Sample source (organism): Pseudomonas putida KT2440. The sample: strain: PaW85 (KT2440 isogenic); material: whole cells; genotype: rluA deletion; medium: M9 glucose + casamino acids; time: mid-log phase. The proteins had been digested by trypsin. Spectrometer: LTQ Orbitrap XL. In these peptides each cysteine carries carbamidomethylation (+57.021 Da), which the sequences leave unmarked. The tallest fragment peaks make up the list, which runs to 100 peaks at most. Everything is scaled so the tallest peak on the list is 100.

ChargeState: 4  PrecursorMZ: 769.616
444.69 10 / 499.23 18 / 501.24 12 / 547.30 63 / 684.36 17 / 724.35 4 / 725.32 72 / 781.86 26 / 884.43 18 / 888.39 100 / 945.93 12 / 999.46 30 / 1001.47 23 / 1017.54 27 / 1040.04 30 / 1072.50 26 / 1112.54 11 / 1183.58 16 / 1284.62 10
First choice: HFVDPEYLALDNVDYTALDAEHPGFAR (prob. 0.99)
Mods: none
Theoretical neutral mass: 3074.4410 Da
Bond coverage: 15 of 26
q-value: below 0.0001
Source protein: Sulphite reductase hemoprotein, beta subunit (cysI, Q88KB9)
Taxon: Pseudomonas putida
Assigned peaks: 444.69 [b7++], 499.23 [b4], 501.24 [b8++], 547.30 [y5], 684.36 [y6], 724.35 [y13++], 725.32 [b6], 781.86 [y14++], 884.43 [y8], 888.39 [b7], 945.93 [y17++], 999.46 [y9], 1001.47 [b8], 1072.50 [b9], 1112.54 [y10], 1183.58 [y11], 1284.62 [y12]